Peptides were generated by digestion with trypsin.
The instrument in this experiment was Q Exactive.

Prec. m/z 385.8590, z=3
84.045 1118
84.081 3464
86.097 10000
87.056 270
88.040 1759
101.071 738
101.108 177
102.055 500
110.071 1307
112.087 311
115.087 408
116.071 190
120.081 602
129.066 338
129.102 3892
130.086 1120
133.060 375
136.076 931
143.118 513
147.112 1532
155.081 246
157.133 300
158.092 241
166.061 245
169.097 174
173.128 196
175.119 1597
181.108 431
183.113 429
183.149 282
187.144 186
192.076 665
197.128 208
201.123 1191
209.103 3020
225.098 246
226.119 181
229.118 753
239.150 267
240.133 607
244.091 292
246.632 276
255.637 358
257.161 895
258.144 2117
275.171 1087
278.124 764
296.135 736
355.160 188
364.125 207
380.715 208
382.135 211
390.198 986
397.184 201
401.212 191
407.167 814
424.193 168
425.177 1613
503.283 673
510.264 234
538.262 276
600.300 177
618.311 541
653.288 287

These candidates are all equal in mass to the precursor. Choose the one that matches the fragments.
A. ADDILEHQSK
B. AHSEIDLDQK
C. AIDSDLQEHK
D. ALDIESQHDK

B
Count the b and y ions that match: 1 for A, 10 for B, 1 for C and 1 for D.

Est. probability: 99%
Peak annotations: 84.045 immonium E-H2O, 84.081 immonium K-NH3, 86.097 immonium L/I, 88.040 immonium D, 101.071 immonium Q, 101.108 immonium K, 102.055 immonium E, 110.071 immonium H, 129.102 y1-H2O, 130.086 y1-NH3, 147.112 y1, 181.108 a2, 201.123 internal ID-CO, 209.103 b2, 225.098 internal HS, 229.118 internal ID, 244.091 internal DQ, 257.161 y2-H2O, 258.144 y2-NH3, 275.171 y2, 278.124 b3-H2O, 296.135 b3, 390.198 y3, 397.184 a4, 407.167 b4-H2O, 425.177 b4, 503.283 y4, 510.264 a5, 538.262 b5, 600.300 y5-H2O, 618.311 y5, 653.288 b6